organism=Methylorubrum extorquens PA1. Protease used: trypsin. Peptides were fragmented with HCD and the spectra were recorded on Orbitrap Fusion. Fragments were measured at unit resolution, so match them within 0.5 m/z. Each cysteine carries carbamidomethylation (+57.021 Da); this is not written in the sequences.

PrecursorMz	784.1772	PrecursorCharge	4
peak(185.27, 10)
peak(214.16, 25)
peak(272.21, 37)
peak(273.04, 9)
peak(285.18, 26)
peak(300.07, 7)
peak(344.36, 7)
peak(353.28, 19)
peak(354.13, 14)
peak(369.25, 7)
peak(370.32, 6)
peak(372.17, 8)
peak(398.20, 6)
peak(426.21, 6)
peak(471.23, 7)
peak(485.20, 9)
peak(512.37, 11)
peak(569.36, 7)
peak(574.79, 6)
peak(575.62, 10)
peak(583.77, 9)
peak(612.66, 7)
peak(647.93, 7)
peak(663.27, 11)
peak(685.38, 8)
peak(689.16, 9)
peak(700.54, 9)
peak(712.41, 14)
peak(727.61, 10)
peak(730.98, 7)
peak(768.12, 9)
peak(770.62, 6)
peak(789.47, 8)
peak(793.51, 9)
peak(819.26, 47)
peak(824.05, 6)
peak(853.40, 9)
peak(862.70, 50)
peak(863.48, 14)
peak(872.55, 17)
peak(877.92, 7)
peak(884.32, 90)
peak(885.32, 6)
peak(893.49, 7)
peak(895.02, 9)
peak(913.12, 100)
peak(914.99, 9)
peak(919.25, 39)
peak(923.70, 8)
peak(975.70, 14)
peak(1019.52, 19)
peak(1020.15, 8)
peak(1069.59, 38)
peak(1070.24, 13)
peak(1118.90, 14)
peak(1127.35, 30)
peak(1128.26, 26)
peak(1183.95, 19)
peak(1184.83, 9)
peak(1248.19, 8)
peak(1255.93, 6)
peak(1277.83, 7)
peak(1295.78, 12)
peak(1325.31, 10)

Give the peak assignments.
214.16 b2; 285.18 b3; 398.20 b4; 485.20 b5; 575.62 y15+++; 770.62 y13++; 819.26 y14++; 853.40 a9 or y15-H2O++; 862.70 y15++; 913.12 y25+++; 919.25 y16++; 975.70 y17++; 1019.52 y18++; 1069.59 y19++; 1127.35 y20++; 1183.95 y21++; 1248.19 y22++; 1325.31 y24++

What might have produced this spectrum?
VNAISPGEIDTSILSPGTDKLVEQIPQRR
Confidence in the match: high